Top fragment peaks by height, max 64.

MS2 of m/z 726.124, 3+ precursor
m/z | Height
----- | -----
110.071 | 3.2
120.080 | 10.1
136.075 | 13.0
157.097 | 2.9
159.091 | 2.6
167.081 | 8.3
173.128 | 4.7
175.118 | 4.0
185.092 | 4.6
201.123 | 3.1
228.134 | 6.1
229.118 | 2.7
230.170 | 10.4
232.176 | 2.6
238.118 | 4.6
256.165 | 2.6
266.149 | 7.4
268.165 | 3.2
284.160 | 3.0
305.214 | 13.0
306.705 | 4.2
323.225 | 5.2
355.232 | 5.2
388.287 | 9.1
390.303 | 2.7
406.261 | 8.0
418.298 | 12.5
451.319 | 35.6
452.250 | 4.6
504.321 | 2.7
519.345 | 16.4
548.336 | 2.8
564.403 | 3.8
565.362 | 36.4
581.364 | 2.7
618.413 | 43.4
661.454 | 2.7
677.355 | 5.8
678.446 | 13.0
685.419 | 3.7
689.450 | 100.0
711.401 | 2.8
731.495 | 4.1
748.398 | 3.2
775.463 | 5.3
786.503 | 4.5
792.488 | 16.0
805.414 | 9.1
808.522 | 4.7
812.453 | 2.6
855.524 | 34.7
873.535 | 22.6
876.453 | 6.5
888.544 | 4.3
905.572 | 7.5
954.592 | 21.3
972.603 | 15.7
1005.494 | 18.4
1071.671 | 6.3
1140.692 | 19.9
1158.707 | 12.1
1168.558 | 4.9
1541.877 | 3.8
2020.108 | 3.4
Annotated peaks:
- 157.097: int. PS-28
- 167.081: int. PS-18
- 173.128: int. SI-28
- 185.092: int. PS
- 201.123: int. SI
- 228.134: int. LN
- 266.149: int. PSV-18
- 268.165: int. VAP
- 284.160: int. PSV
- 305.214: cleaved tag
- 406.261: b1
- 451.319: y1
- 519.345: b2
- 548.336: y2-17
- 565.362: y2
- 618.413: b3
- 661.454: a4
- 678.446: y3
- 689.450: b4
- 775.463: y4-17
- 786.503: b5
- 792.488: y4
- 855.524: b6-18
- 873.535: b6
- 888.544: y5-17
- 905.572: y5
- 954.592: b7-18
- 972.603: b7
- 1071.671: b8
- 1140.692: b9-18
- 1158.707: b9
Putative peptide: [TMTpro]-TIVAPSVVSILNINK[TMTpro] - 0.99
Chemical formula: C87[13C]14H176N20[15N]4O27
Calculated mass: 2175.3488 Da
Explained intensity: 73%
Bonds covered: 14 of 14
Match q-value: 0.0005
Order taken from the database: none

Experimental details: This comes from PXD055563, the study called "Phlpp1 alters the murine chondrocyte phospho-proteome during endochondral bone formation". Material from Mus musculus was analysed. Peptides were generated by digestion with trypsin. Mass spectrometer used: Orbitrap Fusion Lumos.